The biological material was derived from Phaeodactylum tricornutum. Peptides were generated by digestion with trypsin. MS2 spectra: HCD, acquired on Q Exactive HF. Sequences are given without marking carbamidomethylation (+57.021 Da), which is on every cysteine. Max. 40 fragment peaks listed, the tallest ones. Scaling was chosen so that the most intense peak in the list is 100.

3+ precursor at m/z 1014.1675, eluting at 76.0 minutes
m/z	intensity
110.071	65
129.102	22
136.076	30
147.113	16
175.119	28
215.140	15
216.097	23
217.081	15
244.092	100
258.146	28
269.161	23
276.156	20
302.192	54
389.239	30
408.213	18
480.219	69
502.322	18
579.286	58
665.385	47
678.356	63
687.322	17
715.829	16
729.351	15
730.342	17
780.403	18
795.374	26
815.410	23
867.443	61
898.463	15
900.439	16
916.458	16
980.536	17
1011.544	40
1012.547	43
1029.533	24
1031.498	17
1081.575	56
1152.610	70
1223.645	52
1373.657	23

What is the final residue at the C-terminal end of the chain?
K, that is, lysine.

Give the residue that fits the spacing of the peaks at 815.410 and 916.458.
Here the gap is 101.048, a match for threonine (T) with its residue mass of 101.048.

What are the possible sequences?
DQVHVVHTIGGDDTNTQAATLSDYLLEK
Confidence: confident

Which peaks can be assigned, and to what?
- b2, 244.092
- y10, 1152.610
- b4, 480.219
- Imm-H, 110.071
- b6, 678.356
- y7, 867.443
- b5, 579.286
- y9, 1081.575
- y11, 1223.645
- y5, 665.385
- b9-18 iso1, 1012.547
- b9-18, 1011.544
- y3, 389.239
- Imm-Y, 136.076
- y2-18, 258.146
- b9, 1029.533
- b7, 815.410
- b13, 1373.657
- a2, 216.097
- y1-18, 129.102
- y2, 276.156
- y4, 502.322
- b7^2, 408.213
- y6, 780.403
- y8, 980.536
- b13^2, 687.322
- y1, 147.113
- b8, 916.458
- b8-18, 898.463
- TI internal, 215.140
- DT internal, 217.081